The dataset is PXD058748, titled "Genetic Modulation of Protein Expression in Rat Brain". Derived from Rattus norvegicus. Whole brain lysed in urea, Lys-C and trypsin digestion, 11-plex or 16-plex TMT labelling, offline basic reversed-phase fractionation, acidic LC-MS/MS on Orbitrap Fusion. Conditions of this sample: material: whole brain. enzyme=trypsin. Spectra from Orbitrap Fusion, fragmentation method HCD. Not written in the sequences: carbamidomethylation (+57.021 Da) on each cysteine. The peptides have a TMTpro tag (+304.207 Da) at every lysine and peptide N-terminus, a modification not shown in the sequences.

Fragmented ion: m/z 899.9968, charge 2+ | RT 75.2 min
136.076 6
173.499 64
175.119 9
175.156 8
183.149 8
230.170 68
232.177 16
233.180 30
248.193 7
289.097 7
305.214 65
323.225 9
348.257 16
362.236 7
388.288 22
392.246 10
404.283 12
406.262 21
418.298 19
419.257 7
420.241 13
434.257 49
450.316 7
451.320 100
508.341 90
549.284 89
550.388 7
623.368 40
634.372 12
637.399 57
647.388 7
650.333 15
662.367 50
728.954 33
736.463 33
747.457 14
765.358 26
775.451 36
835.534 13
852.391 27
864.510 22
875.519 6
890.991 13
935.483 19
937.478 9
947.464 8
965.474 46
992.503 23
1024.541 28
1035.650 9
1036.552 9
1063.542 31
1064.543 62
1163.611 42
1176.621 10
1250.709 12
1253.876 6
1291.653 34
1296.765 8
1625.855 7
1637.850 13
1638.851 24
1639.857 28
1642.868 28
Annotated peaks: y1+ +K (451.32); y2+ +G (508.34); y3+ +D (623.37); y6+ +GAI (864.51); y7+ +C (1024.54); y9+ +LL (1250.71); b1+ +E (434.26); b2+ +D (549.28); b3+ +L (662.37); b4+ +L (775.45); b5+ +C (935.48); b6+ +G (992.50); b7+ +A (1063.54); b8+ +I (1176.62); b9+ +D (1291.65); a1+ (406.26); a3+ (634.37); a4+ (747.46); parent-H2O++ (890.99); internal CGA (289.10); cleaved tag (305.21)
Peptide call: EDLLCGAIDGK - near certain
PTMs: only the fixed ones; Elemental formula: C65[13C]14H133N15[15N]4O25S; Precursor error: -0.1 ppm; Matched intensity: 47%; Backbone bonds with an ion: 10 of 10; Neutral mass: 1797.979 Da; Residues the ladder does not order: none
Looks chimeric with: TEDDSLVVWK (2+), giving y2+ (637.40); b3+ (650.33); y3+ (736.46); b4+ (765.36); y4+ (835.53); b5+ (852.39); b6+ (965.47); y6+ (1035.65); b7+ (1064.54); b8+ (1163.61)